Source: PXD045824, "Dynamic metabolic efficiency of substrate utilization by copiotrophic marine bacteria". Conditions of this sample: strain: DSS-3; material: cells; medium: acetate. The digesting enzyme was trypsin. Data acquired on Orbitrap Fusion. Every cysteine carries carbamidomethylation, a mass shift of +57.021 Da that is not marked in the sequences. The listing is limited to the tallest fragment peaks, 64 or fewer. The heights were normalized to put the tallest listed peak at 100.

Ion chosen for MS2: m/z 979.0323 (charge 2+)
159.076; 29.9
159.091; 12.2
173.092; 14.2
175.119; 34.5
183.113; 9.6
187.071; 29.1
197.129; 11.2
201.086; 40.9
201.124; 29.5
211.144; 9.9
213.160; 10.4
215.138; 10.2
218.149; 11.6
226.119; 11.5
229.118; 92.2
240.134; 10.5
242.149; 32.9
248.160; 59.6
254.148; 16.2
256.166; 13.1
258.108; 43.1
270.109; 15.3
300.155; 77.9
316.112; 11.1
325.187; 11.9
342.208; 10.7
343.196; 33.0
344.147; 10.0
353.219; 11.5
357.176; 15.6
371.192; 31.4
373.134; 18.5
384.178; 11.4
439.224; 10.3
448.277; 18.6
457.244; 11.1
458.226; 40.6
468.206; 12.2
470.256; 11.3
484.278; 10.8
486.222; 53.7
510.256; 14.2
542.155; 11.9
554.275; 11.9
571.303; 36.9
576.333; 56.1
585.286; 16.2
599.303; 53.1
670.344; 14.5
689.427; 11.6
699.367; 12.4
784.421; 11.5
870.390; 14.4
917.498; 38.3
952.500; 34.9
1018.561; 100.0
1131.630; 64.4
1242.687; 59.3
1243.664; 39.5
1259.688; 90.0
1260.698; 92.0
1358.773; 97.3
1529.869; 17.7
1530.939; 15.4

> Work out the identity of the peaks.
| m/z | ion |
|---|---|
| 248.160 | y2+ |
| 448.277 | y4+ |
| 576.333 | y6+ |
| 689.427 | y7+ |
| 917.498 | y9+ |
| 1018.561 | y10+ |
| 1131.630 | y11+ |
| 1259.688 | y12+ |
| 1358.773 | y13+ |
| 229.118 | b2+ |
| 300.155 | b3+ |
| 486.222 | b5+ |
| 599.303 | b6+ |
| 1242.687 | y12-NH3+ |
| 468.206 | b5-H2O+ |
| 201.124 | a2+ |
| 458.226 | a5+ |
| 159.076 | int. DA-CO |
| 173.092 | int. AT |
| 187.071 | int. DA |
| 197.129 | int. LT-H2O |
| 201.086 | int. AE |
| 213.160 | int. LV |
| 215.138 | int. LT |
| 242.149 | int. QL |
| 258.108 | int. AEG |
| 316.112 | int. DAE |
| 325.187 | int. QLT-H2O |
| 343.196 | int. QLT |
| 371.192 | int. AEGL |
| 373.134 | int. DAEG |
| 1260.698 | y12+ 13C |

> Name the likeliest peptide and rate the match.
LDAEGLVQLTNNLGATVTK
Reliability: 99%

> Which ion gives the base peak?
The peak at m/z 1018.561 is the ion y10+, which here means the last 10 residues (TNNLGATVTK), charge 1+.

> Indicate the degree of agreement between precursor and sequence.
The deviation from the calculated m/z of 979.0337 is -1.4 ppm.

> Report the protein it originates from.
Transcriptional regulator, GntR family (SPOA0261, Q5LKW8, Ruegeria pomeroyi), residues 58 to 76.